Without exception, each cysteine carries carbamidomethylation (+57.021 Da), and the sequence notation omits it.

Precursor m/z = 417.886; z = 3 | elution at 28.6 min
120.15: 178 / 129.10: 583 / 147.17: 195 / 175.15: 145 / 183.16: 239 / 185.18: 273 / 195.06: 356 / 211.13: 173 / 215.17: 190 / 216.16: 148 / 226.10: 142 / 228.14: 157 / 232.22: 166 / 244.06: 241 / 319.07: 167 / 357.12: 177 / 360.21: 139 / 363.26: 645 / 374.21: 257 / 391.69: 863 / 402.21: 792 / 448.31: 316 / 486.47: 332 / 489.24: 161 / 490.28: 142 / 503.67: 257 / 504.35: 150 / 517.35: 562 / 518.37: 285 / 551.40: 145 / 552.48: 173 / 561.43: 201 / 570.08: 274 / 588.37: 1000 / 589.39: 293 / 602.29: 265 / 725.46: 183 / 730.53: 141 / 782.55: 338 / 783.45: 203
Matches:
1. LNELGHAN[Deamidated]GIGR (very strong)
PTMs: deamidation on N8; Calculated monoisotopic mass: 1250.6367 Da; Matched intensity: 56%; Cleavages seen: 10 of 11; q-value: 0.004; Observed mass: 1250.636 Da; Residues the ladder does not order: G9-I10
Annotated peaks:
m/z 175.15: y1
m/z 211.13: b2-NH3
m/z 215.17: y2-NH3
m/z 228.14: b2
m/z 232.22: y2
m/z 357.12: b3
m/z 363.26: y7++
m/z 391.69: y8++
m/z 402.21: y4
m/z 448.31: y9++
m/z 517.35: y5
m/z 570.08: y11++
m/z 588.37: y6
m/z 589.39: y6 isotope
m/z 725.46: y7
m/z 782.55: y8
m/z 783.45: y8 isotope

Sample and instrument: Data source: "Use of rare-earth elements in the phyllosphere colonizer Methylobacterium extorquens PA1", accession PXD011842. Source organism: Methylorubrum extorquens PA1. Conditions of this sample: strain: PA1; material: bacterial cells; setting: in planta (Arabidopsis thaliana phyllosphere). Proteins were proteolysed with trypsin. Mass spectrometer: Orbitrap Fusion. Fragmentation method: HCD. Low-resolution MS/MS; allow 0.5 m/z on fragment masses.